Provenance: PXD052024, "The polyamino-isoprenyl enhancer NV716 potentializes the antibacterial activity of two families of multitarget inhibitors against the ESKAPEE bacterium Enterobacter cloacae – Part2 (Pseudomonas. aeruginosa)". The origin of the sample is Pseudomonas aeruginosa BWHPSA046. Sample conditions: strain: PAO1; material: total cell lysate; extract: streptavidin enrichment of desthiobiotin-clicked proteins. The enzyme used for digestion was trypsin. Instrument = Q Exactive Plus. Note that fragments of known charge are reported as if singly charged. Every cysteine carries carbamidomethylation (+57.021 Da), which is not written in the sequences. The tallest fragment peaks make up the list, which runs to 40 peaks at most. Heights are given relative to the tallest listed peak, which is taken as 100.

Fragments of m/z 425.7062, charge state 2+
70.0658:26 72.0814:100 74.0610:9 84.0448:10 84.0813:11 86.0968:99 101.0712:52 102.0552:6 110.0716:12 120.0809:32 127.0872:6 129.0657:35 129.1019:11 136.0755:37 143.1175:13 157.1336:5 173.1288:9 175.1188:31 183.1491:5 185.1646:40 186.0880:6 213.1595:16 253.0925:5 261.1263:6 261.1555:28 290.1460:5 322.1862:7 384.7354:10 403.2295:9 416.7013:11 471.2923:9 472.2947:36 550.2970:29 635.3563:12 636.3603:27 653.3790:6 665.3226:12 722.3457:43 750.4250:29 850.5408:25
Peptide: GAGDFIDR
Match probability: 99%
Modified residues: none | Theoretical neutral mass: 849.3981 Da | Precursor mass error: -0.3 ppm | Cleavages seen: 6 of 7 | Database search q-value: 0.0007
Identified fragments: 86.0968 [imm. L/I]; 101.0712 [a2]; 120.0809 [imm. F]; 129.0657 [b2]; 175.1188 [y1]; 186.0880 [b3]; 290.1460 [y2]; 403.2295 [y3]; 416.7013 [p-H2O²⁺]; 550.2970 [y4]; 665.3226 [y5]; 722.3457 [y6]